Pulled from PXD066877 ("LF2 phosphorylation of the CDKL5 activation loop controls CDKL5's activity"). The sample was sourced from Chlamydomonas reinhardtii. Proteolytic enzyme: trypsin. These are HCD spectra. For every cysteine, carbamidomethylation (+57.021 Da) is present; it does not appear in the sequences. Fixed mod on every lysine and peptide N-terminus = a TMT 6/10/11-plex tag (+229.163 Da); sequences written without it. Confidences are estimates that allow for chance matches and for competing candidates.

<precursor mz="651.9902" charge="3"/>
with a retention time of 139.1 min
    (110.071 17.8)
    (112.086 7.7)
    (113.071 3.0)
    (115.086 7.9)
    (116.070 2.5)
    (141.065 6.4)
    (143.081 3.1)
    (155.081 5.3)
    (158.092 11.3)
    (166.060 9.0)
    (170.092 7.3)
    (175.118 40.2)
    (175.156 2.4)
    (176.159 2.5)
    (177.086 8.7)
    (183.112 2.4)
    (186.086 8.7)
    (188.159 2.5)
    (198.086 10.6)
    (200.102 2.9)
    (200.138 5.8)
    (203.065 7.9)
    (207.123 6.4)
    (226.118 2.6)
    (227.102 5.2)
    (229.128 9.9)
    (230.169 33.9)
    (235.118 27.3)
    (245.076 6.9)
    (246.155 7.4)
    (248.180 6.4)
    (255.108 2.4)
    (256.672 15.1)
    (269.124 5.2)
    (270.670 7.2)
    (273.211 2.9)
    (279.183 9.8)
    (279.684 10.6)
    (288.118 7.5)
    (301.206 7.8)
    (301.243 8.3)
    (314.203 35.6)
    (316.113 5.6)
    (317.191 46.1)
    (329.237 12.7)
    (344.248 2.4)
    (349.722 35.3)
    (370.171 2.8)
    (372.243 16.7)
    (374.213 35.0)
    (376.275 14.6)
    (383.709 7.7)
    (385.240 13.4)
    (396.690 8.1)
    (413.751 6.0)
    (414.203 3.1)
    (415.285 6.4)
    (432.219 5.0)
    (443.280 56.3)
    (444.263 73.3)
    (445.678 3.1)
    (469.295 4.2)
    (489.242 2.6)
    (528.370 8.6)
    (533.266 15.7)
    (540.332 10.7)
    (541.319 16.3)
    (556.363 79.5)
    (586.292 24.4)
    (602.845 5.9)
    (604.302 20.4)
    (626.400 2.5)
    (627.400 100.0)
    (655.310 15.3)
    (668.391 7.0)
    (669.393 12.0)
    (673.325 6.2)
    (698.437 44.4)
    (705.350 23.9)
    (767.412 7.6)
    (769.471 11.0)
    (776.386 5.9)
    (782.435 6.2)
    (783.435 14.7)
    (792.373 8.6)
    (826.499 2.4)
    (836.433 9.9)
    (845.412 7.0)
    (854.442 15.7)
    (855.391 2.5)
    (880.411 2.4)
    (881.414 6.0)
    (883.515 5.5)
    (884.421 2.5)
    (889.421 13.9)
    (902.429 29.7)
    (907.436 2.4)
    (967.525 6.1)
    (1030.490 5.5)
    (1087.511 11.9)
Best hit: AAAIAAAGGAGS[+79.9663]ATATDAAR
How sure: confident
PTMs: phosphorylation on S12
Molecular formula: C74[13C]4H134N24[15N]O31P
Theoretical neutral mass: 1952.9520 Da
Explained intensity: 52%
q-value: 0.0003
Protein: Uncharacterized protein (CHLRE_04g222550v5, A0A2K3DUC2)
Location: 855-874
Protein's organism: Chlamydomonas reinhardtii
Stretches of unproven order: A10-S12
Peak identities:
ion	m/z
imm R-NH3	112.086
internal AA-CO	115.086
internal AA	143.081
y1-NH3	158.092
y1	175.118
internal AGG	186.086
internal AAG	200.102
y2-NH3	229.128
intact tag	230.169
y2	246.155
a1	273.211
internal ATD	288.118
b1	301.206
y3	317.191
a2	344.248
b2	372.243
y4-H2O	414.203
a3	415.285
y4	432.219
b3	443.280
a4	528.370
y5	533.266
b4	556.363
y6-H2O	586.292
y6	604.302
b5	627.400
b6	698.437
y7	705.350
b7	769.471
y8	776.386
b8	826.499
y9-H3PO4	845.412
b9	883.515
y10-H3PO4	902.429
y12-H3PO4	1030.490
y13-H3PO4	1087.511